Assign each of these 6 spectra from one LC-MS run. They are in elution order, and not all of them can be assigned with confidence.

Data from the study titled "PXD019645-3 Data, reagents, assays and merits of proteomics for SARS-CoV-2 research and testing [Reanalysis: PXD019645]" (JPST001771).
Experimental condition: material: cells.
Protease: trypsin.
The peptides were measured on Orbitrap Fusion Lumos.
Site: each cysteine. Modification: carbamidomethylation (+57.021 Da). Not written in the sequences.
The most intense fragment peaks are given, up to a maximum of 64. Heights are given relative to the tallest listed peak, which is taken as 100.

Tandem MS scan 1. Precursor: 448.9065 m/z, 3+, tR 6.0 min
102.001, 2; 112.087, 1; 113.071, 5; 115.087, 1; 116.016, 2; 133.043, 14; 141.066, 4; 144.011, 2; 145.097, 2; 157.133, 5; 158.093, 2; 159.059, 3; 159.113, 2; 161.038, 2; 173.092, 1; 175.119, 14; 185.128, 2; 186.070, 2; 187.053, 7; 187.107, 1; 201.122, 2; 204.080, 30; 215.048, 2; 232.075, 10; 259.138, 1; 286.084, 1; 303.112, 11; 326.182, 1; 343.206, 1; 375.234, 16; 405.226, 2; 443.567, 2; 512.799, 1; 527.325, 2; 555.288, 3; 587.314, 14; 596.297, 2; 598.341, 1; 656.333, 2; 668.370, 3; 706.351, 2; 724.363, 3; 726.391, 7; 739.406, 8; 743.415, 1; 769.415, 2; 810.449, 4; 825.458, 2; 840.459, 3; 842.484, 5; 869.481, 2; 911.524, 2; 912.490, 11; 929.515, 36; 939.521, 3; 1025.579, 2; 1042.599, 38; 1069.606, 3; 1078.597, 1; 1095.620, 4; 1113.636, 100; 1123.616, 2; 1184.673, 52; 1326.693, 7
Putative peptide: CAALSVRPDTVR
Confidence: high
Calculated mass: 1343.6980 Da
Error: -0.2 ppm
Explained intensity: 79%
Stretches of unproven order: P8-D9, T10-V11
Labelled peaks: 112.087 R-NH3 immonium, 133.043 a1, 157.133 AL-CO internal, 158.093 y1-NH3, 159.113 SV-CO internal, 175.119 y1, 185.128 AL internal, 187.107 SV internal, 201.122 LS internal, 204.080 a2, 232.075 b2, 303.112 b3, 343.206 SVR internal, 375.234 y3, 512.799 y9-H2O++, 587.314 y5, 726.391 y6-NH3, 743.415 y6, 825.458 y7-NH3, 842.484 y7, 912.490 y8-NH3, 929.515 y8, 1025.579 y9-NH3, 1042.599 y9, 1095.620 y10-H2O, 1113.636 y10, 1184.673 y11

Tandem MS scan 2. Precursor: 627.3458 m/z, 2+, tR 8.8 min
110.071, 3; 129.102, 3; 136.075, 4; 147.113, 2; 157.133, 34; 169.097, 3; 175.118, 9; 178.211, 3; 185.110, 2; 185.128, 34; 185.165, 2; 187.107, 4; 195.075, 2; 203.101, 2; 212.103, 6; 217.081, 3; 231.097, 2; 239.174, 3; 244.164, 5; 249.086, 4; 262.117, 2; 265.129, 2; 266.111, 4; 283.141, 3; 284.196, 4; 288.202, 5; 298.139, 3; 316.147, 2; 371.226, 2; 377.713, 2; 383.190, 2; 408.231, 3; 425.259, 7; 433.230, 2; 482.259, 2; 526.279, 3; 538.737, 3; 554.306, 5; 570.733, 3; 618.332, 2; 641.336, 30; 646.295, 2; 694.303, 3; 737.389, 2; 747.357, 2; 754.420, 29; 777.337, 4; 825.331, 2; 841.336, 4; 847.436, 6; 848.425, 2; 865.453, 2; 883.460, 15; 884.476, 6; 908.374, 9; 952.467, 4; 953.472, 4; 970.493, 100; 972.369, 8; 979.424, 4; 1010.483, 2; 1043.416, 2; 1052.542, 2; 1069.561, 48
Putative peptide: ALVSELSEHLR
Confidence: high
Calculated mass: 1252.6776 Da
Error: -0.4 ppm
Explained intensity: 74%
Stretches of unproven order: A1-L2
Labelled peaks: 110.071 H immonium, 157.133 a2, 169.097 VS-H2O internal, 175.118 y1, 185.128 b2, 187.107 VS internal, 217.081 SE internal, 284.196 b3, 288.202 y2, 371.226 b4, 377.713 y6++, 408.231 y3-NH3, 425.259 y3, 433.230 y7-H2O++, 482.259 b5-H2O, 526.279 y9-H2O++, 554.306 y4, 641.336 y5, 737.389 y6-NH3, 754.420 y6, 865.453 y7-H2O, 883.460 y7, 953.472 y8-NH3, 970.493 y8, 1052.542 y9-NH3, 1069.561 y9

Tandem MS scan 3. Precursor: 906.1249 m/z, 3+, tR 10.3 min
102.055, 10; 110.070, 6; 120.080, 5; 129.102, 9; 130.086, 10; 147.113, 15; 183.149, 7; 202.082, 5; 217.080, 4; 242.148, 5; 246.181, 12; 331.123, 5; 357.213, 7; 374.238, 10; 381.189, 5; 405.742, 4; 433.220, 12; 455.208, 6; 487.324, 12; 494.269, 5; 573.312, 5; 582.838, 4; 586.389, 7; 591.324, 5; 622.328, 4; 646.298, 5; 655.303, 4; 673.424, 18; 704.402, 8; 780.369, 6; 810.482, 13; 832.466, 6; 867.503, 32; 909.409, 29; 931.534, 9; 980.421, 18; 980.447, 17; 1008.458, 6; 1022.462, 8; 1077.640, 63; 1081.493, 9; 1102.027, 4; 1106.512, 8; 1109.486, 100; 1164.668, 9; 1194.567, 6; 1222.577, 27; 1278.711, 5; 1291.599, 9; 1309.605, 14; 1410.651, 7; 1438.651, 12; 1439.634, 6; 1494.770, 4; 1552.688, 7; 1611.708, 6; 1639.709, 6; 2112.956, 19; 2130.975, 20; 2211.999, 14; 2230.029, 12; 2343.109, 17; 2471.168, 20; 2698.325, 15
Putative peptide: FERPSYEAELSENSPIGHSVIQVK
Confidence: high
Calculated mass: 2715.3504 Da
Error: +0.9 ppm
Explained intensity: 86%
Stretches of unproven order: F1-R3, P4-Y6, P15-I16
Labelled peaks: 102.055 E immonium, 110.070 H immonium, 120.080 F immonium, 129.102 y1-H2O, 130.086 y1-NH3, 147.113 y1, 202.082 NS internal, 217.080 SE internal, 242.148 IQ internal, 246.181 y2, 331.123 SEN internal, 357.213 y3-NH3, 374.238 y3, 381.189 GHSV internal, 405.742 y7++, 433.220 b3, 455.208 b7++, 487.324 y4, 582.838 y11++, 586.389 y5, 591.324 PIGHSV internal, 646.298 b11-H2O++, 655.303 b11++, 673.424 y6, 780.369 b6, 810.482 y7, 867.503 y8, 909.409 b7, 980.447 b8, 1022.462 b18++, 1077.640 y10, 1081.493 a9, 1106.512 b20-H2O++, 1109.486 b9, 1164.668 y11, 1222.577 b10, 1278.711 y12, 1291.599 b11-H2O, 1309.605 b11, 1410.651 a12, 1438.651 b12, 1494.770 y14, 1552.688 b13, 1639.709 b14, 2112.956 b19-H2O, 2130.975 b19, 2211.999 b20-H2O, 2230.029 b20, 2343.109 b21, 2471.168 b22

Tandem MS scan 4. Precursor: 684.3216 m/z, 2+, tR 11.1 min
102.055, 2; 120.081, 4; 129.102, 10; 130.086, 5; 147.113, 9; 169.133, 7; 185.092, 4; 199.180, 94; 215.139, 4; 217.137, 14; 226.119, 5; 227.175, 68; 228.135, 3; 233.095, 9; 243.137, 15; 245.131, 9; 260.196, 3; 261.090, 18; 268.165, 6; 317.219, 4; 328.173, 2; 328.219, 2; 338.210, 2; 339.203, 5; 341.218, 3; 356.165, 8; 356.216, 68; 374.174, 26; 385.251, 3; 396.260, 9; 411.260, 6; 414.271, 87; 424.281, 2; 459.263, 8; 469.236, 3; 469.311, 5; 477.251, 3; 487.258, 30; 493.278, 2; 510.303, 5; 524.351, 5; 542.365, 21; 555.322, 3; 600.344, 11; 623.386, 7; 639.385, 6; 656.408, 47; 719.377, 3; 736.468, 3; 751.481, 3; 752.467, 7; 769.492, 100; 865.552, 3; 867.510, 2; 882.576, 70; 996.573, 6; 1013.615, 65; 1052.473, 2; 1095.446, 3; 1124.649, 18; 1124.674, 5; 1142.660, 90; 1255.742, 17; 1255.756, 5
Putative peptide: LMASDMLEACVK
Confidence: low
Could also be: LMASDMIEACVK [low]
The I/L forms fit the peaks equally well.
Labelled peaks (top candidate): 102.055 E immonium, 129.102 y1-H2O, 130.086 y1-NH3, 147.113 y1, 217.137 a2, 245.131 b2, 477.251 y4, 719.377 y6, 1052.473 y9

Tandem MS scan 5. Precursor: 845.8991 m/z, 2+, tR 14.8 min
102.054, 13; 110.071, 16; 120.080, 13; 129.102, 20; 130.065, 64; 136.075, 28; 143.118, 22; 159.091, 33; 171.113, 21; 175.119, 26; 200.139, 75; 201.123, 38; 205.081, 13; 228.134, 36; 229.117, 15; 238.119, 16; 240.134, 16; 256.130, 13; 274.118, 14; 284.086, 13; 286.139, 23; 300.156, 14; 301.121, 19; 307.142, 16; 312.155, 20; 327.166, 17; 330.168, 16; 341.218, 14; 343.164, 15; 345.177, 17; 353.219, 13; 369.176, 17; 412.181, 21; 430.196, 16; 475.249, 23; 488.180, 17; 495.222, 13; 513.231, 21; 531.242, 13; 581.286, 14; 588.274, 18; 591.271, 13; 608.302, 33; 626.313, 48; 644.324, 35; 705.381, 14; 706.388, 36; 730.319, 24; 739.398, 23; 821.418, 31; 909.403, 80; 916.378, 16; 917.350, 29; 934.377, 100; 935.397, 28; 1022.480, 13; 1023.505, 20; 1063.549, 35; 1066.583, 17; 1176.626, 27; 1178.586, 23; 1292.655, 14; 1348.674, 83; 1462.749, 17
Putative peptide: GLESGSLIPSASSWNGE
Confidence: fairly high
Calculated mass: 1689.7846 Da
Error: -0.6 ppm
Explained intensity: 33%
Stretches of unproven order: G1-L2, S4-S6, P9-N15, G16-E17
Labelled peaks: 102.054 E immonium, 143.118 a2, 159.091 W immonium, 171.113 b2, 205.081 y2, 238.119 PSA-H2O internal, 256.130 PSA internal, 300.156 b3, 312.155 LES-H2O internal, 330.168 LES internal, 343.164 PSAS internal, 345.177 SGSL internal, 369.176 b4-H2O, 488.180 y4-NH3, 513.231 b6-H2O, 531.242 b6, 626.313 b7-H2O, 644.324 b7, 739.398 b8-H2O, 916.378 y9-H2O, 917.350 y9-NH3, 934.377 y9

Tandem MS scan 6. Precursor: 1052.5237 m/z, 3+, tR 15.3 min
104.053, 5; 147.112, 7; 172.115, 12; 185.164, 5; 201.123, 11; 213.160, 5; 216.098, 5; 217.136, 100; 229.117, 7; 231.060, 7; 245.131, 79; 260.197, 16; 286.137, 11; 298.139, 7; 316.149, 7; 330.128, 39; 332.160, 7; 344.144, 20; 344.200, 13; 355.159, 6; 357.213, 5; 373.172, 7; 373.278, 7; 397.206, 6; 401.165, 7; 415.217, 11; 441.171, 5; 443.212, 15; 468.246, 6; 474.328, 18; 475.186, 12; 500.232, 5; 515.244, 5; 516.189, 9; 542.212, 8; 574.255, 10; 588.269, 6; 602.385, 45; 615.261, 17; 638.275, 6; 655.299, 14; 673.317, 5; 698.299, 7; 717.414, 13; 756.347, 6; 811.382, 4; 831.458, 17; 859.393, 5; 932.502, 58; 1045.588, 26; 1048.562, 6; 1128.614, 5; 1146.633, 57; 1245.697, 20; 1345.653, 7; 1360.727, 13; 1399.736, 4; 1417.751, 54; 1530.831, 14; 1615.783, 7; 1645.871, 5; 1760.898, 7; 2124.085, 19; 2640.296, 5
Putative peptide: DLSQAPFSWPAGALVAQACHAATAALHTHR
Confidence: low
Labelled peaks: 201.123 a2, 229.117 b2, 298.139 b3-H2O, 316.149 b3, 515.244 b5, 1048.562 y10, 1345.653 y12, 1615.783 y15, 2124.085 y21